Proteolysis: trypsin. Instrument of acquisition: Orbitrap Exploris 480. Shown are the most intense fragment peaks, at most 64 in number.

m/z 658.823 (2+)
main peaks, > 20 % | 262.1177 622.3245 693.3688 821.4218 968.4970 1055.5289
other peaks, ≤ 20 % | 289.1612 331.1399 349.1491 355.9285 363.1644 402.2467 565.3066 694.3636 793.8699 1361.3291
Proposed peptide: NFSFQAGYINR (secure, 99%)
Chemical formula: C60H85N17O17 | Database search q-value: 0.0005 | Observed mass: 1315.631 Da
Ions assigned:
b2	262.12
y2	289.16
b3-18	331.14
b3	349.15
internal-SFQ	363.16
y3	402.25
y4	565.31
y5	622.32
y6	693.37
y7	821.42
y8	968.50
y9	1055.53